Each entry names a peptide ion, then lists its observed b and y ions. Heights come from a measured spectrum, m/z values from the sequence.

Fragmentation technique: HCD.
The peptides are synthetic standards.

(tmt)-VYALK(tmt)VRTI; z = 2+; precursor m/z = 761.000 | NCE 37
329.2386	999	b1
389.2507	91	y3
488.3191	182	y4
492.3019	363	b2
517.3442	182	b5(2+)
563.3391	272	b3
566.8784	91	b6(2+)
644.9289	363	b7(2+)
676.4232	182	b4
695.4528	91	b8(2+)
845.5770	182	y5
958.6611	182	y6
1029.6982	363	y7
1033.6810	91	b5
1192.7615	908	y8

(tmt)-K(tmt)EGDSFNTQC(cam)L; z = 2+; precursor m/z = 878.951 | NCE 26
292.1326	380	y2
420.1911	90	y3
488.2792	40	b5(2+)
521.2388	50	y4
561.8134	60	b6(2+)
587.4281	70	b1
618.8349	260	b7(2+)
635.2817	30	y5
669.3587	330	b8(2+)
716.4707	70	b2
733.3880	999	b9(2+)
773.4922	20	b3
782.3502	10	y6
813.4033	789	b10(2+)
869.3822	90	y7
888.5191	390	b4
975.5511	50	b5
1041.4305	10	y9
1122.6195	80	b6
1236.6625	130	b7
1337.7102	100	b8
1465.7687	110	b9

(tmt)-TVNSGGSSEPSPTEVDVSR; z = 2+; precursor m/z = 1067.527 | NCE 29
175.1190	200	y1
262.1510	120	y2
331.2179	340	b1
361.2194	799	y3
430.2863	290	b2
476.2463	130	y4
544.3292	280	b3
575.3148	230	y5
688.3827	90	b5
745.4042	90	b6
832.4362	140	b7
902.4578	220	y8
919.4683	170	b8
1048.5109	929	b9
1086.5426	999	y10
1232.5956	220	b11
1503.6921	100	y15
1559.7386	130	b14
1590.7242	120	y16
1658.8071	80	b15
1704.7671	220	y17
1773.8340	280	b16
1803.8356	120	y18

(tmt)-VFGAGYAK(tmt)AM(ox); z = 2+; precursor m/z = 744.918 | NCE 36
166.0532	20	y1
237.0903	10	y2
329.2386	999	b1
476.3070	280	b2
533.3285	190	b3
594.3483	40	y3
604.3656	190	b4
626.8763	440	b8(2+)
661.3871	150	b5
662.3949	300	b9(2+)
665.3854	40	y4
824.4504	140	b6
828.4487	10	y5
885.4702	20	y6
895.4875	110	b7
956.5073	10	y7
1013.5287	30	y8
1160.5972	40	y9

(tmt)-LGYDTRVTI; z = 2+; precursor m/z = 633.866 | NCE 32
233.1496	83	y2
343.2543	125	b1
468.2610	166	b6(2+)
568.3191	83	b8(2+)
589.3668	999	y5
678.3660	916	b4
924.4785	83	y8

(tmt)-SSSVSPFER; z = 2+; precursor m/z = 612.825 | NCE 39
175.1190	999	y1
304.1616	60	y2
317.2022	180	b1
404.2343	90	b2
451.2299	10	y3
491.2663	270	b3
548.2827	130	y4
590.3347	350	b4
635.3148	90	y5
677.3668	559	b5
734.3832	40	y6
774.4195	10	b6
821.4152	50	y7
908.4472	100	y8
921.4879	70	b7
1050.5305	110	b8

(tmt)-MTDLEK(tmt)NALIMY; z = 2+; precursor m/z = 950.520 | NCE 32
313.1216	30	y2
361.2107	50	b1
462.2584	20	b2
577.2853	150	b3
588.8386	40	b6(2+)
645.8600	150	b7(2+)
681.3786	509	b8(2+)
690.3694	30	b4
737.9207	999	b9(2+)
794.4626	879	b10(2+)
819.4120	70	b5
859.9829	320	b11(2+)
1081.6277	40	y7
1176.6699	20	b6
1290.7128	20	b7
1323.7544	60	y9
1361.7499	30	b8
1438.7814	20	y10
1474.8340	20	b9
1539.8290	30	y11